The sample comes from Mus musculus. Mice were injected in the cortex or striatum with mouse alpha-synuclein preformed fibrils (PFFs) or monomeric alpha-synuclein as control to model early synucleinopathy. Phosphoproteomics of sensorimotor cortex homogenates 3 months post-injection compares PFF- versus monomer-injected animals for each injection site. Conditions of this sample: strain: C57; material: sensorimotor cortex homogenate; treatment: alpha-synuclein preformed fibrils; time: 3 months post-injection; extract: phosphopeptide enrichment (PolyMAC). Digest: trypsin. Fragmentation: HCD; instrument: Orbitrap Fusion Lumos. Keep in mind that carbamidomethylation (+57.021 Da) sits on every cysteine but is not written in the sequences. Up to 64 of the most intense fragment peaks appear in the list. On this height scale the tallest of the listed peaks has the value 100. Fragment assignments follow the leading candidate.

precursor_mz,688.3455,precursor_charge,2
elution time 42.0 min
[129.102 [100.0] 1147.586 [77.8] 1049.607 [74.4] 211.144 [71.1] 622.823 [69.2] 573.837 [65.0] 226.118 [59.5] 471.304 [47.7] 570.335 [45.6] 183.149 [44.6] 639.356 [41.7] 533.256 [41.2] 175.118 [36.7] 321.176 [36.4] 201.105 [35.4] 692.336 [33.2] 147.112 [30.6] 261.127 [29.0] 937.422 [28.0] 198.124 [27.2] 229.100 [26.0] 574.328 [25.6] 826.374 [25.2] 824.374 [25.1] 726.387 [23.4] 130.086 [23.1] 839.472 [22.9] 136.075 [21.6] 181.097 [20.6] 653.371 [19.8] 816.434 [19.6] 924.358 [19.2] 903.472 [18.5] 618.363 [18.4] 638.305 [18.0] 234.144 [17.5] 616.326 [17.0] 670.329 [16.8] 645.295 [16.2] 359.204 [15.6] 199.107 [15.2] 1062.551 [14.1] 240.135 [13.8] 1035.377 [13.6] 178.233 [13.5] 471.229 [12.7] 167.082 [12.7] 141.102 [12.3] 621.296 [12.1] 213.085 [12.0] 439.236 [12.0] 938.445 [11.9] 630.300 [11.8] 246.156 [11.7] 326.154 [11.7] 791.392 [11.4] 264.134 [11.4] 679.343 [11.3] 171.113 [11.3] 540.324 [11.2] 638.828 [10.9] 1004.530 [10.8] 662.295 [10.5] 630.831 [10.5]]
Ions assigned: y1+ at 175.12 | y2+ at 246.16 | y4+ at 471.30 | y5+ at 638.31 | y7+ at 824.37 | y10+ at 1147.59 | y11++ at 622.82 | b2+ at 229.10 | b3+ at 326.15 | b4+ at 439.24 | y5-H3PO4+ at 540.32 | y7-H3PO4+ at 726.39 | y8-H3PO4+ at 839.47 | y10-H3PO4+ at 1049.61 | y11-H3PO4++ at 573.84 | a2+ at 201.11 | precursor-H3PO4++ at 639.36 | precursor-H2O++ at 679.34
Top hit: MPPLIADS[+79.9663]PKAR [very strong]
Modifications: phosphorylation on S8
Chemical formula: C57H99N16O19PS
Theoretical neutral mass: 1374.6731 Da
Intensity explained: 37%
Bonds covered: 9 of 11
Protein: 5'-AMP-activated protein kinase catalytic subunit alpha-2 (Prkaa2, Q8BRK8)
Residues: 370-381
Neutral mass: 1374.676 Da
Order not shown by the fragments: A6-D7, P9-K10